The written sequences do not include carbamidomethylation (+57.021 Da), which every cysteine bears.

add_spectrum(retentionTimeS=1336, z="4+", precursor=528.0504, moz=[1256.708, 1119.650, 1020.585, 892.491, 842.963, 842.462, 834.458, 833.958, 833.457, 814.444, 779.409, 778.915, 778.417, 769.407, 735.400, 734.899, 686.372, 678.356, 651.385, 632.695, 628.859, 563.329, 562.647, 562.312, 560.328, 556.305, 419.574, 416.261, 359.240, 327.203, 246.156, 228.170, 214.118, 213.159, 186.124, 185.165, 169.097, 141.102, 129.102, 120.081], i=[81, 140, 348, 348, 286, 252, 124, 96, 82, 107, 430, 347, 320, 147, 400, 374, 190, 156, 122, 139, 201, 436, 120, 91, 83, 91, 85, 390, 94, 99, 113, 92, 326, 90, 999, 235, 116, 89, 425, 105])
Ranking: {"NVLVKSPN(+0.98)HVKITDFGLAR": "firm, 99%"}
Elemental formula: C95H157N27O27
Theoretical neutral mass: 2108.1742 Da
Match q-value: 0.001
Observed mass: 2108.172 Da
Fragment assignments:
120.081 → F immonium
185.165 → int(VL-CO)
186.124 → a2
213.159 → int(VL)
214.118 → b2
228.170 → int(VK)
246.156 → y2
327.203 → b3
359.240 → y3
416.261 → y4
419.574 → y11^3
560.328 → y10^2
563.329 → y5
628.859 → y11^2
632.695 → y17^3
678.356 → y6
686.372 → y12^2
734.899 → y13^2
735.400 → y13^2 iso1
769.407 → y14-H2O^2
778.417 → y14^2
778.915 → y14^2 iso1
779.409 → y7
833.457 → y15-H2O^2
833.958 → y15-H2O^2 iso1
834.458 → y15-H2O^2 iso2
842.462 → y15^2
842.963 → y15^2 iso1
892.491 → y8
1020.585 → y9
1119.650 → y10
1256.708 → y11

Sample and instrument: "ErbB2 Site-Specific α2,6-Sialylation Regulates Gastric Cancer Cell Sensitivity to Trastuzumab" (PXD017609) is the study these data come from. The sample originates from Homo sapiens. Sample details: material: ErbB2 immunoprecipitate, gel band. Enzymatic digestion was performed using trypsin. Instrument: Orbitrap Fusion (fragmentation by HCD).